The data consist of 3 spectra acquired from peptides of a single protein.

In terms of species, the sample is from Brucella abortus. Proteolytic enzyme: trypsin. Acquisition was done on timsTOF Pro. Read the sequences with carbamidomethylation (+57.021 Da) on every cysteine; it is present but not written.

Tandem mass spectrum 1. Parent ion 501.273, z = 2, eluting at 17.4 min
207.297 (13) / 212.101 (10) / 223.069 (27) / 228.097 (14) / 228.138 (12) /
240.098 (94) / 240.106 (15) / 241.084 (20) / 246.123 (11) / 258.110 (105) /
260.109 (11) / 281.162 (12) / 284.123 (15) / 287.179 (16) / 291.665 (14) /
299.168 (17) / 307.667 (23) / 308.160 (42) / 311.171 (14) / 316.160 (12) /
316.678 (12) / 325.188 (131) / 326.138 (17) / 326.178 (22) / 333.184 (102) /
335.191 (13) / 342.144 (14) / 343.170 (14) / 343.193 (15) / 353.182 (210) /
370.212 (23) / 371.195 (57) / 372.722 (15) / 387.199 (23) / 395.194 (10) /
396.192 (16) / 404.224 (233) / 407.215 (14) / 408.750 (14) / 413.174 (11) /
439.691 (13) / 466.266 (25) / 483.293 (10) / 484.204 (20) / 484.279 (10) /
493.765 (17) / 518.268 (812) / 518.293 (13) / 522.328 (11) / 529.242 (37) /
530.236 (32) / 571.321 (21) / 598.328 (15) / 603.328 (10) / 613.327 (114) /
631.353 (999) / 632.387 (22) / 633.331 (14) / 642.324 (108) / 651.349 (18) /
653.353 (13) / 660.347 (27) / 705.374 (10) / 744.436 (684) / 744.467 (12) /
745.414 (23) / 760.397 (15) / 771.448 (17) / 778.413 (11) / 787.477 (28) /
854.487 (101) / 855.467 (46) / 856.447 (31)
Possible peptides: {"EQILNAASR": "99%"}
Assignments:
240.10 b2-H2O
241.08 b2-NH3
258.11 b2
307.67 y6-NH3++
316.16 y3-NH3
333.18 y3
343.19 a3
353.18 b3-H2O
370.21 internal LNAA
371.20 b3
372.72 y7++
387.20 y4-NH3
404.22 y4
466.27 b4-H2O
484.28 b4
518.27 y5
598.33 b5
631.35 y6
651.35 b6-H2O
744.44 y7
854.49 y8-H2O
855.47 y8-NH3

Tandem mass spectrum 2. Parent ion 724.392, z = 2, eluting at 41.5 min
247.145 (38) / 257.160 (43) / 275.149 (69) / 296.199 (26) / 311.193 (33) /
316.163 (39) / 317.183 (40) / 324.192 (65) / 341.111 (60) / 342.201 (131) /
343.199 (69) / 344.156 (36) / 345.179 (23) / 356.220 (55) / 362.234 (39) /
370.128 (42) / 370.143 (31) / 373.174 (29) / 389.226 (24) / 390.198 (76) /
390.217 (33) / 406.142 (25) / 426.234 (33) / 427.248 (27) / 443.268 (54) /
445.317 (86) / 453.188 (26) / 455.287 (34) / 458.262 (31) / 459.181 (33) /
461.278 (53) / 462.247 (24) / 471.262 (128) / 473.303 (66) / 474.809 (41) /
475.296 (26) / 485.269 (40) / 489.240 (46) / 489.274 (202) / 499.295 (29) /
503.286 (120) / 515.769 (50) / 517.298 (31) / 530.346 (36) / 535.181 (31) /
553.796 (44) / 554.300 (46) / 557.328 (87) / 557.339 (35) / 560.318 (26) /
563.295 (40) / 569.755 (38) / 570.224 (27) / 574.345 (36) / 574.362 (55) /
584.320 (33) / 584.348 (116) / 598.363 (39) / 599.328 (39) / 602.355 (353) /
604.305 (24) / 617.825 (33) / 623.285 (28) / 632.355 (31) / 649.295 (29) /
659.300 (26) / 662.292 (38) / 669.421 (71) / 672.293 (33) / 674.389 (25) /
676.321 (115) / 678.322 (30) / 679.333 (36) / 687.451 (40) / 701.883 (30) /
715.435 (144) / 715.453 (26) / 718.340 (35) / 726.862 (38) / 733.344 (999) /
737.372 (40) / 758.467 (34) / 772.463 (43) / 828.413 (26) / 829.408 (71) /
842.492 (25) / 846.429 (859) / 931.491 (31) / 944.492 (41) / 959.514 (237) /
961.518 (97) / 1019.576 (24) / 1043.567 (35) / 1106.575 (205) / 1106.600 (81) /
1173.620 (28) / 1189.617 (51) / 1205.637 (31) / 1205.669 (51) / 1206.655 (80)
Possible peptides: {"EIVFLLGNTADQK": "99%"}
Assignments:
247.15 internal VF
257.16 y2-H2O
324.19 b3-H2O
342.20 b3
344.16 internal GNTA
373.17 y3-NH3
390.20 y3
461.28 a4
471.26 b4-H2O
489.27 b4
553.80 y10++
554.30 y10++ M+1
574.36 a5
584.35 b5-H2O
602.36 b5
659.30 y6-NH3
676.32 y6
715.44 b6
733.34 y7
772.46 b7
828.41 y8-H2O
829.41 y8-NH3
846.43 y8
959.51 y9
1106.58 y10
1173.62 b11
1205.64 y11

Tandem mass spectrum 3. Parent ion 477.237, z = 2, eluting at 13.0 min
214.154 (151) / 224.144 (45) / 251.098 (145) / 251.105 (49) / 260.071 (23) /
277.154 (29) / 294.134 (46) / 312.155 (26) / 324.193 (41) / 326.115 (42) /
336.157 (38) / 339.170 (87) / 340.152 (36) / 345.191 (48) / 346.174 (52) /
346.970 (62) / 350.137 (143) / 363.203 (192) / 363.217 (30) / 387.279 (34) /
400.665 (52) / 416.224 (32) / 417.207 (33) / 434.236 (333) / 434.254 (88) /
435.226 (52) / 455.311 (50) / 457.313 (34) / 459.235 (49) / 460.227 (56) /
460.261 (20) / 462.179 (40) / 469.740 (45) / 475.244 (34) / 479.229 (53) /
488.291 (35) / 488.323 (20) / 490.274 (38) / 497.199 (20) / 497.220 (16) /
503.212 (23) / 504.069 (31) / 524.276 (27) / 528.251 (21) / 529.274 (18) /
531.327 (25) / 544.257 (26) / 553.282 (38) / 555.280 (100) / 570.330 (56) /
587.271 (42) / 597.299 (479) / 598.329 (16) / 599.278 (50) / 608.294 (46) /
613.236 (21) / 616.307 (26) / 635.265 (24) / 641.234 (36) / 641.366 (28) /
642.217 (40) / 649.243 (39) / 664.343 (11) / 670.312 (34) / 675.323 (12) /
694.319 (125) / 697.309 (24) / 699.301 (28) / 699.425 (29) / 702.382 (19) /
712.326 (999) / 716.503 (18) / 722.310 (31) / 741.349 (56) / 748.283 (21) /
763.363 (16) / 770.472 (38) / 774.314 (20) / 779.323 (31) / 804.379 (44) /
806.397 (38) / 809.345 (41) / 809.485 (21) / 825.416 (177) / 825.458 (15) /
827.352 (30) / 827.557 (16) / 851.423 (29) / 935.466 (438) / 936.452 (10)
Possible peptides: {"QIDYATSR": "99%"}
Assignments:
214.15 a2
336.16 internal YAT
339.17 b3-H2O
340.15 b3-NH3
345.19 y3-H2O
346.17 y3-NH3
350.14 internal DYA
363.20 y3
416.22 y4-H2O
417.21 y4-NH3
434.24 y4
503.21 b4-NH3
597.30 y5
694.32 y6-H2O
712.33 y6
825.42 y7

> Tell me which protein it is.
Cyclic beta 1-2 glucan synthetase (BruAb1_0108, Q57FR0).